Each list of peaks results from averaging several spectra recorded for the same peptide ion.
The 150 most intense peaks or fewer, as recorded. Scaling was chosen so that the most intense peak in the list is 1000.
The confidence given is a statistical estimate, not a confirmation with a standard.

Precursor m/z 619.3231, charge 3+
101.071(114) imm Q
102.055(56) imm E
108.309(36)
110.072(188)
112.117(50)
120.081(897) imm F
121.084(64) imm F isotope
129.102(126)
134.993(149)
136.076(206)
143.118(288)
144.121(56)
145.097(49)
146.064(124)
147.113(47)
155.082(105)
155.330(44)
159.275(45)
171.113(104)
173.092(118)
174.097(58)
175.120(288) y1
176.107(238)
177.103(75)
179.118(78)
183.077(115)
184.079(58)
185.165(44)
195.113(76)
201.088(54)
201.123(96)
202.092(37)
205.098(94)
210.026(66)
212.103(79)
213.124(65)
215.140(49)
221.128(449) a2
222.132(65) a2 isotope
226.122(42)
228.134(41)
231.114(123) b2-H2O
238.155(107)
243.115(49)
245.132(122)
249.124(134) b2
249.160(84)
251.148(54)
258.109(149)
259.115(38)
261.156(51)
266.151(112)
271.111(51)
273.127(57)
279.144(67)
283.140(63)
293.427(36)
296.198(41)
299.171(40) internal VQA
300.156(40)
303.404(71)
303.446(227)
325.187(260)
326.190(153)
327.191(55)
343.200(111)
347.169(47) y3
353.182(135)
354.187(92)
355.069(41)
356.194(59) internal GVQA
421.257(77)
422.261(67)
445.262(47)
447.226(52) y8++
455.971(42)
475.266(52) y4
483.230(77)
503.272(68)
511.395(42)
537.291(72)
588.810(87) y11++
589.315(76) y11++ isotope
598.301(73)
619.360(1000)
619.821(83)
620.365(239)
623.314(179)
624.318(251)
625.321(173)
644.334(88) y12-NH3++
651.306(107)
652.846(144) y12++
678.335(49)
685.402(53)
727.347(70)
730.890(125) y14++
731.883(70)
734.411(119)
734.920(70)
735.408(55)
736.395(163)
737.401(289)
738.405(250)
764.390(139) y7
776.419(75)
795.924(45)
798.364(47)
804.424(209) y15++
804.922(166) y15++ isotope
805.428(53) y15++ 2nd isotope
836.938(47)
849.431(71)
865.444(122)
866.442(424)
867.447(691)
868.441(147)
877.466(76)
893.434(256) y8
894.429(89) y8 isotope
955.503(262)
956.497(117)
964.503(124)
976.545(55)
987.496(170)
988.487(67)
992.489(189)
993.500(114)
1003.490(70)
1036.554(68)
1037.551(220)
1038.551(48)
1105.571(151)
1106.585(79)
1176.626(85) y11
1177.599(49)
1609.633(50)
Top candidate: FTFGVQALVETTSKGDR [99%]
PTMs: none
Bonds covered: 9 of 16

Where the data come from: Sample from Escherichia coli. Which fragmentation method? HCD.